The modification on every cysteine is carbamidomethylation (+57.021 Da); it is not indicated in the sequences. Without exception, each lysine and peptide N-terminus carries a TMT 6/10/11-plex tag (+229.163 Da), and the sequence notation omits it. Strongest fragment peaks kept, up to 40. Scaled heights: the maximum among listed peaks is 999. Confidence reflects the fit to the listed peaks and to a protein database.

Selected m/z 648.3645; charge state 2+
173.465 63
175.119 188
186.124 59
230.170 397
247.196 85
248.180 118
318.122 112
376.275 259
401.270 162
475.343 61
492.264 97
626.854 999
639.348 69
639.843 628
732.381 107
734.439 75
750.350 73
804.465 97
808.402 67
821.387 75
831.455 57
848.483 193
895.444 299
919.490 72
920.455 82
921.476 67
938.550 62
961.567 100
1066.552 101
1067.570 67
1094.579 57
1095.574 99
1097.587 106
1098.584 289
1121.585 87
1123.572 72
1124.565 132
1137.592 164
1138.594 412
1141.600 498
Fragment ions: y1 +K (376.275), y2 +V (475.343), y5 +EEA (804.465), y6 +D (919.490), b2 +FD (492.264), b4 +EE (750.350), b5 +A (821.387), b6 +V (920.455), cleaved tag (230.170)
Top hit: FDEEAVK (99%)
PTMs: only the fixed ones; Molecular formula: C53[13C]8H96N10[15N]2O18; Theoretical neutral mass: 1294.7175 Da; Mass error: -2.3 ppm; Explained intensity: 18%; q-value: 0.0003; Source protein: AP-1 complex subunit mu-1-like protein (CTHT_0050570, G0SD26); Protein positions: 524-530; Protein's organism: Chaetomium thermophilum; Residues whose order the peaks leave open: none

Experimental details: Sample source (organism): Thermochaetoides thermophila. Experimental condition: strain: CGMCC 3.17990; material: mycelium; medium: CCM medium; time: 3 days growth; temperature: 30, 50 and 55 °C mixed in one TMT set; fraction: 4. Protein cleavage by trypsin. These are HCD spectra acquired on Q Exactive Plus.